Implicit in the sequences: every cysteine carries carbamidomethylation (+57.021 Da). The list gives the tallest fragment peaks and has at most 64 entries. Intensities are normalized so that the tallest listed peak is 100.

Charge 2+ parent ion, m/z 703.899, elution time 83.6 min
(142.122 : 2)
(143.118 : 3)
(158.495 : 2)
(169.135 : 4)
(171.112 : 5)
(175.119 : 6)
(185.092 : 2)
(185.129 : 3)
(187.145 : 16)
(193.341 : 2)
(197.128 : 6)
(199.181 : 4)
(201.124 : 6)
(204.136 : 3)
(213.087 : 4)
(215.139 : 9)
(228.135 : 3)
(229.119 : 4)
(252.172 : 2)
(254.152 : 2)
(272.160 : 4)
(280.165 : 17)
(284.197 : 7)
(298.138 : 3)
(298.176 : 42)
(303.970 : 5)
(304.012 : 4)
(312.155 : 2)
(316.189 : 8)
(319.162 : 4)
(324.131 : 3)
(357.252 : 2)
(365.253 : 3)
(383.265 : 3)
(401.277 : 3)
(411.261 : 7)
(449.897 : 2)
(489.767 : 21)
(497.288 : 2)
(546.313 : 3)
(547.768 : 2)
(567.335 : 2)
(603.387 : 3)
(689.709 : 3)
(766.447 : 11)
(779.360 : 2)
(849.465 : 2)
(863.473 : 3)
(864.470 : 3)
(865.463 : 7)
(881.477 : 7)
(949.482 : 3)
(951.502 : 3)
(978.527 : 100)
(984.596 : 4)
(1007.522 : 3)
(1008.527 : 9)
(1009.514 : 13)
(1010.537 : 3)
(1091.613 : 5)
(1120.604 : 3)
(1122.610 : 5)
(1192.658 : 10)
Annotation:
175.119  y1
603.387  y5
766.447  y6
881.477  y7
978.527  y8
489.767  y8^2
1091.613  y9
546.313  y9^2
1192.658  y10
215.139  b2
316.189  b3
197.128  b2-H2O
298.176  b3-H2O
411.261  b4-H2O
187.145  a2
185.092  internal PD-CO
213.087  internal PD
Candidate: LTTLPDYTLTLR
Conf.: 99%
Modifications: none
Chemical formula: C64H107N15O20
Theoretical neutral mass: 1405.7817 Da
Cleavages seen: 7 of 11
Protein match: Neuroligin 3 (NLGN3, G3MXP5)
Protein's organism: Bos taurus
Observed mass: 1405.783 Da

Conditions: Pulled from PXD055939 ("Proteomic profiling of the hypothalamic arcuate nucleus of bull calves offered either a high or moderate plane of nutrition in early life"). Species: Bos taurus. Conditions of this sample: material: hypothalamic arcuate nucleus. Proteolytic enzyme: trypsin. Precursors were fragmented using HCD; instrument: Q Exactive HF.